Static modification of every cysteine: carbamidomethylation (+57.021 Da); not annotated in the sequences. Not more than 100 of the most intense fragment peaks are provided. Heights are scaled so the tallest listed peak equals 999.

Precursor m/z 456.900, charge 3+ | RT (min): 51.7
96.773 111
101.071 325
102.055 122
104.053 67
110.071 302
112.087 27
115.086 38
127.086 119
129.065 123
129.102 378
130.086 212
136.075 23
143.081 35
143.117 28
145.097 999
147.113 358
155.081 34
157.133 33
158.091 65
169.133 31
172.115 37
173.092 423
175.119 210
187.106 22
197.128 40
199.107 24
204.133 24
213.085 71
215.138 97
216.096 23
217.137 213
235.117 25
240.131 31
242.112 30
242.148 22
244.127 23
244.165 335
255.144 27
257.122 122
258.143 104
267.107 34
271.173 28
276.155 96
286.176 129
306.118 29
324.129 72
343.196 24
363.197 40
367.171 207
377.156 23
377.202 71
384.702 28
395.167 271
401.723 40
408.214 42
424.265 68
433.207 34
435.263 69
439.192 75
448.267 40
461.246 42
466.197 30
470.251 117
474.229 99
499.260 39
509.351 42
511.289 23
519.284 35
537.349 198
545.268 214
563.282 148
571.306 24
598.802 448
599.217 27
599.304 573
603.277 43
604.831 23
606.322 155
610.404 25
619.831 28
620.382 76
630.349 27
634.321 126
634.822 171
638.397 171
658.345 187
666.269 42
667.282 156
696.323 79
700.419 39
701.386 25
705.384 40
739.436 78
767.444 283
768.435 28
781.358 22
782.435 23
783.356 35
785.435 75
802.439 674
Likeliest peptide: TAAGEHPVSGVSTR (0.99)
Chemical formula: C56H93N19O21
Explained intensity: 46%
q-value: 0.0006
Cleavage: one end was not made by the enzyme
Interpreted peaks:
immonium E	102.055
immonium H	110.071
immonium R-17	112.087
a(2)	145.097
b(2)-18	155.081
y(1)-17	158.091
b(2)	173.092
y(1)	175.119
b(3)	244.127
internal GEH-18	306.118
internal GEH	324.129
internal VSGV	343.196
y(3)	363.197
internal AGEH	395.167
y(8)^2+	401.723
y(9)-18^2+	461.246
y(9)^2+	470.251
y(5)	519.284
y(11)^2+	563.282
y(12)^2+	598.802
y(12)^2+ 13C	599.304
y(6)	606.322
y(13)^2+	634.321
y(13)^2+ 13C	634.822
y(7)	705.384
y(8)	802.439

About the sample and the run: Recorded for this sample: organism: Synechococcus; treatment: cyanophage infection. Proteins were cut into peptides with trypsin. Spectra were acquired by HCD fragmentation; the instrument was Q Exactive.